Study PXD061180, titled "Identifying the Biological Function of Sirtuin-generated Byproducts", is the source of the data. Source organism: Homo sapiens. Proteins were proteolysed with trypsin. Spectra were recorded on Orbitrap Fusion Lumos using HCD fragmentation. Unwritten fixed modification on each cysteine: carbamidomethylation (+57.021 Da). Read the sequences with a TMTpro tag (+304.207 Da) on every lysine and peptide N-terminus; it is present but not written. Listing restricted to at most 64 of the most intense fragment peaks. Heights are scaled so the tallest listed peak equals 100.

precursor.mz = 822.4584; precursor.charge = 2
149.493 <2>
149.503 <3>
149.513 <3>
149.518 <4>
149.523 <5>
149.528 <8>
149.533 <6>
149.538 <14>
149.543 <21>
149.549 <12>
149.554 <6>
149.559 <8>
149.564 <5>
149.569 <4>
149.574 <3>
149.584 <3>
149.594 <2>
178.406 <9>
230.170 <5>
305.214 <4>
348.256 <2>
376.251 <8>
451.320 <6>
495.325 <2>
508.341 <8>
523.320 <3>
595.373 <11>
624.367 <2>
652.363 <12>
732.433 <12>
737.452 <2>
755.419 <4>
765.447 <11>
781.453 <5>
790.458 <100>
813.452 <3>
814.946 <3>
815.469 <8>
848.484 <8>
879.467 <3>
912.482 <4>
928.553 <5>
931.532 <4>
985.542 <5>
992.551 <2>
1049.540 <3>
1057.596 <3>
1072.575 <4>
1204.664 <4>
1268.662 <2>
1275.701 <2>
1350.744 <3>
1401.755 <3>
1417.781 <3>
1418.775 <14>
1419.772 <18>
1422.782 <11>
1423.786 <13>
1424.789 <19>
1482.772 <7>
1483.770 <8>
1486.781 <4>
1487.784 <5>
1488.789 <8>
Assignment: AFELM[Oxidation]HSGK
Conf.: 99%
Next best: -
Formula: C61[13C]14H120N14[15N]4O20S
Calculated mass: 1642.8998 Da
Intensity explained: 48%
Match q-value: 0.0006
Organism: Homo sapiens
Order not shown by the fragments: none
Ion assignments: [(451.320, "y1"), (508.341, "y2"), (595.373, "y3"), (732.433, "y4"), (879.467, "y5"), (992.551, "y6"), (1268.662, "y8"), (376.251, "b1"), (523.320, "b2"), (652.363, "b3"), (765.447, "b4"), (912.482, "b5"), (1049.540, "b6"), (815.469, "y5-CH4SO"), (928.553, "y6-CH4SO"), (1057.596, "y7-CH4SO"), (1204.664, "y8-CH4SO"), (848.484, "b5-CH4SO"), (985.542, "b6-CH4SO"), (1072.575, "b7-CH4SO"), (348.256, "a1"), (495.325, "a2"), (624.367, "a3"), (737.452, "a4"), (790.458, "p-CH4SO²⁺"), (813.452, "p-H2O²⁺"), (305.214, "intact tag")]